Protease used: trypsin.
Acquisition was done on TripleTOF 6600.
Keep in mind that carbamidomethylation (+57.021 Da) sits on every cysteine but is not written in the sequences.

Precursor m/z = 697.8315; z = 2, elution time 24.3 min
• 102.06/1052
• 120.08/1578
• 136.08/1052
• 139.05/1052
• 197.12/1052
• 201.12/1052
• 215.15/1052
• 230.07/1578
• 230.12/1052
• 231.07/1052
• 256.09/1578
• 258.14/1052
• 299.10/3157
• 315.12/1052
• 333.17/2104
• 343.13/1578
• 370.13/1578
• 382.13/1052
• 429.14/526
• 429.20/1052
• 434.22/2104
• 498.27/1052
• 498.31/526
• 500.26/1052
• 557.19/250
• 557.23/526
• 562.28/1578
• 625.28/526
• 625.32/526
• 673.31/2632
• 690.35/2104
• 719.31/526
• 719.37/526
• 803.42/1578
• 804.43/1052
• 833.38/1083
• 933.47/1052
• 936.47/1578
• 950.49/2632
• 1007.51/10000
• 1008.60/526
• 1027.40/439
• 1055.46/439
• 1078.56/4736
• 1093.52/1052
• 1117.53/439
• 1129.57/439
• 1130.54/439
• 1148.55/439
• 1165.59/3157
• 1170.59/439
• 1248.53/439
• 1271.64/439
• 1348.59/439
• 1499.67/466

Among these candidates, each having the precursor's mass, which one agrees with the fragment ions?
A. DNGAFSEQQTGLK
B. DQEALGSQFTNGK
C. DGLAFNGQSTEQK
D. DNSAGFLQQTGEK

D, which is DNSAGFLQQTGEK. Matched b and y ions: 4 for A, 1 for B, 1 for C and 12 for D.

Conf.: 0.99
Annotated peaks: 1007.51: y9, 1078.56: y10, 299.10: b3-H2O, 1165.59: y11, 673.31: y6-NH3, 950.49: y8, 333.17: y3, 434.22: y4, 690.35: y6, 120.08: imm. F, 230.07: b2, 370.13: b4-H2O, 562.28: y5, 803.42: y7, 833.38: b8, 933.47: y8-NH3, 1148.55: y11-NH3, 1248.53: b12